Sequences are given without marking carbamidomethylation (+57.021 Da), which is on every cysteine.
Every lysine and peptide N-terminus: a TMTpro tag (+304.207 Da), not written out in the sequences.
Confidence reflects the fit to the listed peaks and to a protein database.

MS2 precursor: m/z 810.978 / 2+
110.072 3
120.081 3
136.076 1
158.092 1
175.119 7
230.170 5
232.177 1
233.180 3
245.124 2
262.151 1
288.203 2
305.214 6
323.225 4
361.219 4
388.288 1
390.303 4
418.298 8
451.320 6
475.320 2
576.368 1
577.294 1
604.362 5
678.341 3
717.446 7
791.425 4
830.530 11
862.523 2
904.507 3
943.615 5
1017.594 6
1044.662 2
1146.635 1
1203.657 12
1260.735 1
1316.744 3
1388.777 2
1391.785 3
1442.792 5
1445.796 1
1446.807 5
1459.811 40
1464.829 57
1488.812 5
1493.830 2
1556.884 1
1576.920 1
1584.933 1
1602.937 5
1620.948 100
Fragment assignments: 175.12 = y1 | 262.15 = y2 | 361.22 = y3 | 577.29 = y5 | 678.34 = y6 | 791.43 = y7 | 904.51 = y8 | 1017.59 = y9 | 1146.64 = y10 | 1203.66 = y11 | 418.30 = b1 | 475.32 = b2 | 604.36 = b3 | 717.45 = b4 | 830.53 = b5 | 943.62 = b6 | 1044.66 = b7 | 1260.74 = b9 | 158.09 = y1-NH3 | 245.12 = y2-NH3 | 390.30 = a1 | 576.37 = a3 | 1620.95 = prec | 305.21 = tag ion
ID: LGELIITSEVSR
Match probability: 99%
Modified residues: only the fixed ones
Molecular formula: C65[13C]7H126N16[15N]2O23
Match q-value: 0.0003
Protein match: Large ribosomal subunit protein mL62 (MRPL58, A0A9F2N923)
Precursor neutral mass: 1619.941 Da

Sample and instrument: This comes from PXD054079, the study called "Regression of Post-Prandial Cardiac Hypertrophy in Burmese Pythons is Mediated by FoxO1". The sample analysed here came from Python bivittatus. Recorded for this sample: material: heart ventricle tissue; mixed: pooled feeding timepoints (TMT multiplex). Protease used: trypsin. The experiment used Q Exactive HF-X as its mass spectrometer. The peak lists were processed by MaxQuant, which moves fragments of known charge to their 1+ m/z.